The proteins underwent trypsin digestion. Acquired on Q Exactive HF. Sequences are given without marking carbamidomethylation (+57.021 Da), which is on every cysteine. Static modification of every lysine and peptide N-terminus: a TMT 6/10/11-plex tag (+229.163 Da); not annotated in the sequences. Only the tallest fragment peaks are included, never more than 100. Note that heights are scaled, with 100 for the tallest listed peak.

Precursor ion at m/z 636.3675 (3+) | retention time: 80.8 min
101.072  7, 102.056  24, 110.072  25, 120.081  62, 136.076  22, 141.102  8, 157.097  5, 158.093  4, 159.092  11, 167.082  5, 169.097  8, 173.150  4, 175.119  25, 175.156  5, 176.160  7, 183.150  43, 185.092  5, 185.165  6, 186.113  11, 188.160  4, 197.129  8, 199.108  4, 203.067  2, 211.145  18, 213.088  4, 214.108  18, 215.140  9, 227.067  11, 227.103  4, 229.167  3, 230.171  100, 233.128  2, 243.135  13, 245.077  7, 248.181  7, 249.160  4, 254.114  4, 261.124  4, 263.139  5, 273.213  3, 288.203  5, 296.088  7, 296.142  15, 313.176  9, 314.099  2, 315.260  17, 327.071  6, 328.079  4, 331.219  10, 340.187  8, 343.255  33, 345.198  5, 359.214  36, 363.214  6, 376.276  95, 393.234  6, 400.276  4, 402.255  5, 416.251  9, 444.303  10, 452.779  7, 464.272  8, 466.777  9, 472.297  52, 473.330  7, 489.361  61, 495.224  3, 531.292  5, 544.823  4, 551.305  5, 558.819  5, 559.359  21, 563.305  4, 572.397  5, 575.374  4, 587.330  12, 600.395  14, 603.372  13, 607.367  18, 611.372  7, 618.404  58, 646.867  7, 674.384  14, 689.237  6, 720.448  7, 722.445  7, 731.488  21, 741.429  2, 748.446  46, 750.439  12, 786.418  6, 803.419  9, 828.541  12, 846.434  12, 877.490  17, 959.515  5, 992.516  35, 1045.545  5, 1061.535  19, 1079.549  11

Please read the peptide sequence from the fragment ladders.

The precursor has m/z 636.3675 and charge 3+, which gives a neutral mass of 1906.081 Da.

y ions, from the C-terminus, starting at water plus a proton (19.018):
y1 376.276: +357.258 = K(+229.16)
y2 489.361: +113.085 = L/I
y3 618.404: +129.043 = E
y4 731.488: +113.084 = L/I
y5 828.541: +97.053 = P
What is left from the last y ion to MH+: 1078.55 = an unassigned stretch

b ladder, read from the N-terminal end, beginning with a proton (1.007):
b1 359.214: +358.207 = E with the terminal +229.16
b2 472.297: +113.083 = L/I
b4 748.446: +276.149 = maybe L/I + Y; order not shown
b5 877.490: +129.044 = E
b6 992.516: +115.026 = D
b7 1079.549: +87.033 = S

These steps get as far as EL[276.149]EDSPLELK, leaving the gaps open. Leu and Ile weigh the same, so both are written L.

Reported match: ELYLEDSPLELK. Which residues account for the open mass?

Gap 276.149 -> YL (276.147)
The whole peptide comes to 1906.070 Da, against 1906.081 measured.

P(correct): 0.99
Assigned peaks:
102.056	immonium E
136.076	immonium Y
230.171	cleaved tag
331.219	a1
340.187	internal PLE
359.214	b1
376.276	y1
444.303	a2
472.297	b2
489.361	y2
600.395	y3-H2O
607.367	a3
618.404	y3
720.448	a4
731.488	y4
748.446	b4
828.541	y5
877.490	b5
992.516	b6
1061.535	b7-H2O
1079.549	b7